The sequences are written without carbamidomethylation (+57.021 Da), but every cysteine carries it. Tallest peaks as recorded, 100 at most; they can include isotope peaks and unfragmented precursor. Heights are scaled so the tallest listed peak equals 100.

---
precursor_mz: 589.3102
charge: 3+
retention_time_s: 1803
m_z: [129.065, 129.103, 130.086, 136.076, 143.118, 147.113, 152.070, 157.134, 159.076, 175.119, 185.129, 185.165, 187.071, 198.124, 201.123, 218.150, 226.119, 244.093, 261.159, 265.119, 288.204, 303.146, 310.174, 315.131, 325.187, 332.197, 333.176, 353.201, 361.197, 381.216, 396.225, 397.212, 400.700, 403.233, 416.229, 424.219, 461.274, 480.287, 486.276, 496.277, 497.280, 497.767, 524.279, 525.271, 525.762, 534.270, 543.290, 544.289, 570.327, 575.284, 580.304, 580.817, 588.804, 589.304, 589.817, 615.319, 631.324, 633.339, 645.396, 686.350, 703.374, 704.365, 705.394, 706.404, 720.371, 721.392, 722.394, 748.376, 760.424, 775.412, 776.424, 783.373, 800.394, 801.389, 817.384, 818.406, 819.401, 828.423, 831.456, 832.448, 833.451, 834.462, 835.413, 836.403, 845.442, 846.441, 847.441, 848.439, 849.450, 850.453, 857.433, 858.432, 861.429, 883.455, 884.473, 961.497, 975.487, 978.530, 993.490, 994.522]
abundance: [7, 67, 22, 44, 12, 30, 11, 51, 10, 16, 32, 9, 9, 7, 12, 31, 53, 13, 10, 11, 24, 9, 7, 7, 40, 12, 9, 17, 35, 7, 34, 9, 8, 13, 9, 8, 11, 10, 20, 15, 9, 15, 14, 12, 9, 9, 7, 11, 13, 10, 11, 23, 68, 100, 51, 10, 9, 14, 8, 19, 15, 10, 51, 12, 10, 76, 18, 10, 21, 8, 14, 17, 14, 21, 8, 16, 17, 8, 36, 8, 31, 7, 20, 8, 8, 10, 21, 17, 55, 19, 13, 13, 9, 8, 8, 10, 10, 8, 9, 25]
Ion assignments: y1 +K at 147.113, y2 +Y at 310.174, y3 +A at 381.216, y4 +V at 480.287, y6 +P[+15.9949]Q at 721.392, y6^2+ at 361.197, y8 +GA at 849.450, b5 at 633.339, b6 +A at 704.365, b7 +N at 818.406, y1-18 at 129.103, y1-17 at 130.086, y7-17 at 775.412, b4-18 at 486.276, b5-18 at 615.319, b6-18 at 686.350, b7-18 at 800.394, b7-17 at 801.389, b7-18^2+ at 400.700, b14-17^2+ at 720.371, internal EAN at 315.131, internal P[+15.9949]QVAY at 575.284, imm(Y) at 136.076, y6 isotope at 722.394, y8 isotope at 850.453
Peptide: EFKVEANVGAP[+15.9949]QVAYK, 60%
Precursor neutral mass: 1764.909 Da

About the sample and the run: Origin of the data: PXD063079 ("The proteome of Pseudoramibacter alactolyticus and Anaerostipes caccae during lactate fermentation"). Species in the dataset: Anaerostipes caccae and Pseudoramibacter alactolyticus. Sample details: material: cells; time: mid-exponential phase. Proteins were digested with trypsin. MS2 spectra: HCD, acquired on Q Exactive.